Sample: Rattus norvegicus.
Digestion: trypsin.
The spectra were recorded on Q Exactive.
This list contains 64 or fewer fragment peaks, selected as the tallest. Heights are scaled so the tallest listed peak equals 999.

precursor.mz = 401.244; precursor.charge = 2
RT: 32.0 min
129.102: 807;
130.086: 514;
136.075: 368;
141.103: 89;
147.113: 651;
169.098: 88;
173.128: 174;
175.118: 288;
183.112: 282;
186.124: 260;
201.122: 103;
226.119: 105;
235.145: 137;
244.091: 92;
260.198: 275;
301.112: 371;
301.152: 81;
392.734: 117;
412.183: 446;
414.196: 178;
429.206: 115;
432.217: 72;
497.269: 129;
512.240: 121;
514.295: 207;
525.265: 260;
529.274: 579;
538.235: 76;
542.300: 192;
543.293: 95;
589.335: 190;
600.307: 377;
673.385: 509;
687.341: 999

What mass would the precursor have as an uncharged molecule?
Applying (m/z − 1.00728) × 2 yields 800.473 Da.

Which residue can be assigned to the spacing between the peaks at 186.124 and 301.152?
Spacing 115.028 -> aspartate (D), residue mass 115.027.

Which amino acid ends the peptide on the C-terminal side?
Lysine [K].

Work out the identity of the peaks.
y1 +K = 147.113 | y2 +L = 260.198 | y6 = 673.385 | b2 +KG = 186.124 | b3 +D = 301.152 | b4 +Q = 429.206 | b5 +I = 542.300 | y1-H2O = 129.102 | y1-NH3 = 130.086 | b2-NH3 = 169.098 | b4-NH3 = 412.183 | b5-NH3 = 525.265 | a5 = 514.295 | prec-NH3++ = 392.734 | GDQ internal = 301.112 | GDQI internal = 414.196

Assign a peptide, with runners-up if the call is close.
KGDQILK, probability 99%

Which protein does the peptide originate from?
Titin (Ttn, A0A8I5ZUN3), residues 21426 to 21432.